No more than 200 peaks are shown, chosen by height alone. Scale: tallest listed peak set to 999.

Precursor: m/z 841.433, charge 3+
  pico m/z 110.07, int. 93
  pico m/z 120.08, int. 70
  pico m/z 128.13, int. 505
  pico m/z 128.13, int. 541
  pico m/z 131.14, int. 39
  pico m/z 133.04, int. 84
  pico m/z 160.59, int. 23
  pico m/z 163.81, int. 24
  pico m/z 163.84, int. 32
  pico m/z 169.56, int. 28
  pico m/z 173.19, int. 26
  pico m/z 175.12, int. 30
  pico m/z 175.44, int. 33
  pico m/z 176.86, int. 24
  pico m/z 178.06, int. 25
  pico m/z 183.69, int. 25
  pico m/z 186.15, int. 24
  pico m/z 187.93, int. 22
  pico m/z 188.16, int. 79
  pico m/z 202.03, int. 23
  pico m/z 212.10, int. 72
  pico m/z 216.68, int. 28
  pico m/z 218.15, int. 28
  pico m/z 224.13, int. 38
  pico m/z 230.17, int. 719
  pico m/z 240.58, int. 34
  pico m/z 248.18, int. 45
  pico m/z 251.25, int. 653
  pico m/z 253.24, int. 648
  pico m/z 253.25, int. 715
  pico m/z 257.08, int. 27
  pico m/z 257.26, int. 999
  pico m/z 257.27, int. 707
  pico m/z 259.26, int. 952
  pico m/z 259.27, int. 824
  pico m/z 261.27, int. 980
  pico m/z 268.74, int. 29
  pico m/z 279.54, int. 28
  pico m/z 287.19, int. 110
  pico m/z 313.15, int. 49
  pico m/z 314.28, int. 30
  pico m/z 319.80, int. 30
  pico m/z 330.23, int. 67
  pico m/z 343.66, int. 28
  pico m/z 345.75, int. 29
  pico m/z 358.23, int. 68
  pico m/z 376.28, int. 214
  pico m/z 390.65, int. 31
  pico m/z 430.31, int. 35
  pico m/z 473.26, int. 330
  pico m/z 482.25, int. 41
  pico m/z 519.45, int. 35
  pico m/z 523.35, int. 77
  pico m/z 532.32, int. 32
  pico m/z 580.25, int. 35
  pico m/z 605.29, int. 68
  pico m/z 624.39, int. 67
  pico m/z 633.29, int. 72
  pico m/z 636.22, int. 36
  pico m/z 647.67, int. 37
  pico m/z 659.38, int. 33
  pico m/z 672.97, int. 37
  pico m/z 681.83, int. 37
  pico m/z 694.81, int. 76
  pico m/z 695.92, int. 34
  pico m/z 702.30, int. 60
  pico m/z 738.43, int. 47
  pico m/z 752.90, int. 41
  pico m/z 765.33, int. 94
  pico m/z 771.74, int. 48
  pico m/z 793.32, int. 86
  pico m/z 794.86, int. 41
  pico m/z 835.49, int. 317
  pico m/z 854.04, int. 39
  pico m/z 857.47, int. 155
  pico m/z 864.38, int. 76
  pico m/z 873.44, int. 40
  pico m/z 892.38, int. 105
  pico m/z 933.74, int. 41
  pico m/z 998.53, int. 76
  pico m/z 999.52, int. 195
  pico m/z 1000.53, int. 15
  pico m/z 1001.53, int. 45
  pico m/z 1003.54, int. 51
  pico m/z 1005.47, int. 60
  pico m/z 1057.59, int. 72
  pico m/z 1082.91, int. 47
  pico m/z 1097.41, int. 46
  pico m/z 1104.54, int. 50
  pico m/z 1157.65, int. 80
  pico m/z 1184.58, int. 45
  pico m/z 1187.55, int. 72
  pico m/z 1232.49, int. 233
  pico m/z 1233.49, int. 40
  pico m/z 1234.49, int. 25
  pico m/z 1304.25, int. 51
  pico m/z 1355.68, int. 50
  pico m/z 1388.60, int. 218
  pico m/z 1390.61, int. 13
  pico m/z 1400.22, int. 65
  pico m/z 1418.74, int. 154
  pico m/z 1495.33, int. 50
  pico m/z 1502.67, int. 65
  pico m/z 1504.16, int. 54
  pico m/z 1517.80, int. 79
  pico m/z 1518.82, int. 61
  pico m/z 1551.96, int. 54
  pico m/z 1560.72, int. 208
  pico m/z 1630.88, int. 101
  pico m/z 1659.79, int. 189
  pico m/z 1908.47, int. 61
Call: [TMT6plex]-GADC[Carbamidomethyl]C[Carbamidomethyl]VLVFDVTVPNTFK[TMT6plex] with a sodium ion in place of a proton (+21.982 Da) (unlocalised) [high, 90%]
Source protein: Ras-related protein Rab-7A (MGAL_10B050354, A0A8B6GX49)
Precursor neutral mass: 2521.277 Da
Identified fragments: 230.17 whole tag | 128.13 reporter ion | 128.13 reporter ion | 473.26 b3 | 835.49 y5 | 1388.60 b10 | 376.28 y1 | 1418.74 y10 | 287.19 b1 | 892.38 b6 | 1630.88 y12 | 765.33 a5 | 793.32 b5 | 133.04 imm. C(cam) | 523.35 y2 | 864.38 a6 | 633.29 b4 | 120.08 imm. F | 358.23 b2 | 605.29 a4 | 330.23 a2 | 624.39 y3 | 1005.47 b7 | 1104.54 b8 | 738.43 y4 | 131.14 reporter ion

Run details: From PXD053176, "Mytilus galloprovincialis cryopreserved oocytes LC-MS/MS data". Species of origin: Mytilus galloprovincialis. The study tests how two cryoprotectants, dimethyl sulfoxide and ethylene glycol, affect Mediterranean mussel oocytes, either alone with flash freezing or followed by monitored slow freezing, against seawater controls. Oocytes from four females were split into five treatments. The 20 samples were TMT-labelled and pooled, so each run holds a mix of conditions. The sample: material: oocytes; multiplexed conditions: seawater control, DMSO 1.5 M, ethylene glycol 1.5 M, each cryoprotectant with flash freezing or monitored slow freezing; fraction: 6. The protease here was trypsin. Spectra from LTQ Orbitrap Elite.